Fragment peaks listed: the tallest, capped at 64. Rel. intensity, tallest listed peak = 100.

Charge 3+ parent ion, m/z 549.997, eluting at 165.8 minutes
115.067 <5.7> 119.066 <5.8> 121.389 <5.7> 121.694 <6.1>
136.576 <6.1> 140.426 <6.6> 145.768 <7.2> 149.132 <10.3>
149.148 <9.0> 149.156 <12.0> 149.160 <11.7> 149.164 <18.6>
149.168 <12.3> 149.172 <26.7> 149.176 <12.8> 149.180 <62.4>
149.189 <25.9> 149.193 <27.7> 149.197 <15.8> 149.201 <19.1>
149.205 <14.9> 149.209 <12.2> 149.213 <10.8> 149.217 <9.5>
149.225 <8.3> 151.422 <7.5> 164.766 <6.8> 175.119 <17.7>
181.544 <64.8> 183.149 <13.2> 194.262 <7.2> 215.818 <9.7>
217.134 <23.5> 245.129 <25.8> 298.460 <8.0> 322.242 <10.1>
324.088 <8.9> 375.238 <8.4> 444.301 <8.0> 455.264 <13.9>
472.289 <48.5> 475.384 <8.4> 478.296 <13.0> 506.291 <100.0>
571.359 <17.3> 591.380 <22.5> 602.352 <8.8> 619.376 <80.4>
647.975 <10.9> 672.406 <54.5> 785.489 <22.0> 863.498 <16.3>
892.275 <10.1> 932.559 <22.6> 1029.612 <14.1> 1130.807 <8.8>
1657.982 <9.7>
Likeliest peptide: (+304.21)-SNIPFITVPLSR - secure, 99%
Monoisotopic mass: 1646.9680 Da | Matched intensity: 48% | Backbone bonds with an ion: 9 of 11 | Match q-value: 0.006 | From protein: Delta-1-pyrroline-5-carboxylate synthase (Aldh18a1, Q9Z110) | Organism: Mus musculus | Cleavage: one end was not made by the enzyme | Order not shown by the fragments: S1-N2, L10-S11
Explained peaks:
115.067 <5.7>[?] 119.066 <5.8>[?] 121.389 <5.7>[?] 121.694 <6.1>[?]
136.576 <6.1>[?] 140.426 <6.6>[?] 145.768 <7.2>[?] 149.132 <10.3>[?]
149.148 <9.0>[?] 149.156 <12.0>[?] 149.160 <11.7>[?] 149.164 <18.6>[?]
149.168 <12.3>[?] 149.172 <26.7>[?] 149.176 <12.8>[?] 149.180 <62.4>[?]
149.189 <25.9>[?] 149.193 <27.7>[?] 149.197 <15.8>[?] 149.201 <19.1>[?]
149.205 <14.9>[?] 149.209 <12.2>[?] 149.213 <10.8>[?] 149.217 <9.5>[?]
149.225 <8.3>[?] 151.422 <7.5>[?] 164.766 <6.8>[?] 175.119 <17.7>[y1]
181.544 <64.8>[?] 183.149 <13.2>[?] 194.262 <7.2>[?] 215.818 <9.7>[?]
217.134 <23.5>[int(PF-CO)] 245.129 <25.8>[int(PF)] 298.460 <8.0>[?] 322.242 <10.1>[?]
324.088 <8.9>[?] 375.238 <8.4>[y3] 444.301 <8.0>[?] 455.264 <13.9>[y4-NH3]
472.289 <48.5>[y4] 475.384 <8.4>[?] 478.296 <13.0>[a2] 506.291 <100.0>[b2]
571.359 <17.3>[y5] 591.380 <22.5>[a3] 602.352 <8.8>[b3-NH3] 619.376 <80.4>[b3]
647.975 <10.9>[?] 672.406 <54.5>[y6] 785.489 <22.0>[y7] 863.498 <16.3>[b5]
892.275 <10.1>[?] 932.559 <22.6>[y8] 1029.612 <14.1>[y9] 1130.807 <8.8>[?]
1657.982 <9.7>[?]

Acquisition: Organism of origin: Mus musculus. Sample conditions: strain: Ts65Dn x B6C3F1 offspring; material: cerebral cortex synaptic fraction; extract: Triton-insoluble synaptic fraction. Peptides were produced with trypsin as the protease. Spectra from Orbitrap Fusion.